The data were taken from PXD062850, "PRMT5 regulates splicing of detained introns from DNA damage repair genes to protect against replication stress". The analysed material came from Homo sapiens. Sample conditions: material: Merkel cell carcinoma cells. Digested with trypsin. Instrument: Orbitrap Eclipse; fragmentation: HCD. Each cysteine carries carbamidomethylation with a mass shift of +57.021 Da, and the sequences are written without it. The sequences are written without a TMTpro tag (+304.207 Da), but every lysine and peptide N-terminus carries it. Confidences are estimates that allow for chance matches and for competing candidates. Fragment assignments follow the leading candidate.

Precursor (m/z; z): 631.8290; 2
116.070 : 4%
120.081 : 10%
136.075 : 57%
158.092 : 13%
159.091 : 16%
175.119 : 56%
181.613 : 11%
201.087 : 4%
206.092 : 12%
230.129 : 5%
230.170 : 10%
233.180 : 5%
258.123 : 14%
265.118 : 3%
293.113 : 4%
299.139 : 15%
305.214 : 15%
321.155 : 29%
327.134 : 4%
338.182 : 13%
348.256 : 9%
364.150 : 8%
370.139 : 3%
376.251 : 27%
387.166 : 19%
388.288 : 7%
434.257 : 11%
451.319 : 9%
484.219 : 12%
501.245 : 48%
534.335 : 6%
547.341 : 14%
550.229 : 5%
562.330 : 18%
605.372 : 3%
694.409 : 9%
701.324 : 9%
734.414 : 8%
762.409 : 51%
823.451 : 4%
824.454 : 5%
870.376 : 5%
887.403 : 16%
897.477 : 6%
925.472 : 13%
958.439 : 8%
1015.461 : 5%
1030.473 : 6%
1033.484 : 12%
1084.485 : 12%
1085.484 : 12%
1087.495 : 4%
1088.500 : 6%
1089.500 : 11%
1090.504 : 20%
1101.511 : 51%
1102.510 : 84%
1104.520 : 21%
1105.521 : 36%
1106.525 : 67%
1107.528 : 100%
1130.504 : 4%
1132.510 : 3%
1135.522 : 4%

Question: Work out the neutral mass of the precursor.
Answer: Applying (m/z − 1.00728) × 2 yields 1261.643 Da.

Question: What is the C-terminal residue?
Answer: Arginine, symbol R.

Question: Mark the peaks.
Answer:
y1	175.119
y2	338.182
y3	501.245
y5	701.324
y6	887.403
b1	376.251
b2	562.330
b4	762.409
b5	925.472
y1-NH3	158.092
y2-NH3	321.155
y3-NH3	484.219
y6-NH3	870.376
a1	348.256
a2	534.335
a3	605.372
a4	734.414
a5	897.477
int. AEY	364.150
int. WAE	387.166
int. WAEY	550.229
immonium Y	136.075
immonium W	159.091
whole tag	305.214

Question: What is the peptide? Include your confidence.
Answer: AWAEYYR
Certainty: probable, 95%

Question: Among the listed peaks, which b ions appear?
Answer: b1, b2, b4 and b5.

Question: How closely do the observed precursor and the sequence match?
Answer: Calculated m/z: 631.8281; error: +1.5 ppm.